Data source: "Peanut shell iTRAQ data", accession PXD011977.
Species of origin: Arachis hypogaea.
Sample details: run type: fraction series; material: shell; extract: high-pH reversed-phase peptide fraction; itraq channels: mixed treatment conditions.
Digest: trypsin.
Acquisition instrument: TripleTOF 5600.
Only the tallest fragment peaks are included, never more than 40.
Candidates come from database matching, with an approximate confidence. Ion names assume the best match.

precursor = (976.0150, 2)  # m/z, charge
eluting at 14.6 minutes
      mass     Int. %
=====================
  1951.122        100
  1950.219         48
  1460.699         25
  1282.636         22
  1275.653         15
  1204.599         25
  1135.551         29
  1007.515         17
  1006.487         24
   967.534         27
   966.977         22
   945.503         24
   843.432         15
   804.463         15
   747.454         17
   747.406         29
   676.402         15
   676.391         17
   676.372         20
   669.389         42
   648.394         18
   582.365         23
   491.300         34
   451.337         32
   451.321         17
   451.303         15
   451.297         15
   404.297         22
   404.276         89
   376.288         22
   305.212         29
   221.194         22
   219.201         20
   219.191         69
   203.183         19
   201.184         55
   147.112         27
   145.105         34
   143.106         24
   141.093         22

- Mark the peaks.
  [(451.321, "y1+"), (582.365, "y2+"), (669.389, "y3+"), (945.503, "y5+"), (1204.599, "y8+"), (1460.699, "y11+"), (404.276, "b1+"), (676.391, "b4+"), (804.463, "b6+"), (1135.551, "b9+"), (1282.636, "b10+"), (376.288, "a1+"), (648.394, "a4+"), (305.212, "cleaved tag")]

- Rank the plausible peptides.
  - [iTRAQ8plex]-VSGQAGSDEFSMK[iTRAQ8plex] [high, 99%]

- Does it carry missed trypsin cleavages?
  Missed cleavages: none.

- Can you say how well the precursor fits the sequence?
  With a calculated m/z of 976.0062, the error comes to +9.0 ppm.

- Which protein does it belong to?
  Major facilitator superfamily (MFS) profile domain-containing protein (Ahy_A06g030758, A0A445CXA7), residues 210 to 222; number of other genes with the same peptide: 1.

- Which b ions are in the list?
  b1, b4, b6, b9 and b10.